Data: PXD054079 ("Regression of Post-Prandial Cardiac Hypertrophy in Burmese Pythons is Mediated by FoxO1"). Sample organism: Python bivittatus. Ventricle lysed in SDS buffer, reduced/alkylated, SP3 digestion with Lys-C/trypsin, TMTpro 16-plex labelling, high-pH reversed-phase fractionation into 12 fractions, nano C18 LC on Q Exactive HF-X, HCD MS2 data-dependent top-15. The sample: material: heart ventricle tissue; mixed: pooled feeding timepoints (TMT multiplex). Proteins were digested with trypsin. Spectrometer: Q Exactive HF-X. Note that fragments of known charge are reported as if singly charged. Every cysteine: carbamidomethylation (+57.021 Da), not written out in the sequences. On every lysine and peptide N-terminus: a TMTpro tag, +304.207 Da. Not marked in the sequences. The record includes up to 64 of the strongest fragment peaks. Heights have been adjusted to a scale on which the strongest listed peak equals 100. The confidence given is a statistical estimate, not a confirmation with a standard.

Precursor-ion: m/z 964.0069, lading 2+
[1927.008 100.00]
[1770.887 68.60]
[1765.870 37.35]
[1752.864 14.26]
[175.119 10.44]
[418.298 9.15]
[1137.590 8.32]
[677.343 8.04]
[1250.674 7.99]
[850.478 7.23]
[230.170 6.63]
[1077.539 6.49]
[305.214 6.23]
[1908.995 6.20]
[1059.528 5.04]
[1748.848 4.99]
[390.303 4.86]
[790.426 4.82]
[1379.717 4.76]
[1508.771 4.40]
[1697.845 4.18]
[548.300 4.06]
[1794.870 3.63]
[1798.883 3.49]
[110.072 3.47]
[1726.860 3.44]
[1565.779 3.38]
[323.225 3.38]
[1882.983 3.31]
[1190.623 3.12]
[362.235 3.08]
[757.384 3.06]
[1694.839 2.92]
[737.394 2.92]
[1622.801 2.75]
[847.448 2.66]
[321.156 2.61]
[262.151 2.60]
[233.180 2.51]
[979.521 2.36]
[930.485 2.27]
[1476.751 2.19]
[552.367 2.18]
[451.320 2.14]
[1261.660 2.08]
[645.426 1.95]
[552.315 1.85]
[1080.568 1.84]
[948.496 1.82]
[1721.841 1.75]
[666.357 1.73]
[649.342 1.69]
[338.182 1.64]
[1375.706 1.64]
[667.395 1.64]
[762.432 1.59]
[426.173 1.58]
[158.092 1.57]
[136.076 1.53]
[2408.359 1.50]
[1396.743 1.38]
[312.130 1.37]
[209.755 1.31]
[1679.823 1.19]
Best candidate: GGEELGTEIANTLYR [confident, 99%]
Theoretical neutral mass: 1926.0019 Da | Precursor mass error: -1.4 ppm | Backbone bonds with an ion: 14 of 14 | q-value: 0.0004 | Observed mass: 1925.999 Da | Order not fixed by the main ion series: none
Annotation: 136.076 -> immonium Y | 158.092 -> y1-NH3 | 175.119 -> y1 | 305.214 -> intact tag | 321.156 -> y2-NH3 | 338.182 -> y2 | 362.235 -> b1 | 548.300 -> b3 | 552.315 -> y4 | 666.357 -> y5 | 677.343 -> b4 | 737.394 -> y6 | 762.432 -> a5 | 790.426 -> b5 | 847.448 -> b6 | 850.478 -> y7 | 930.485 -> b7-H2O | 948.496 -> b7 | 979.521 -> y8 | 1059.528 -> b8-H2O | 1077.539 -> b8 | 1080.568 -> y9 | 1137.590 -> y10 | 1190.623 -> b9 | 1250.674 -> y11 | 1261.660 -> b10 | 1375.706 -> b11 | 1379.717 -> y12 | 1476.751 -> b12 | 1508.771 -> y13 | 1565.779 -> y14 | 1927.008 -> precursor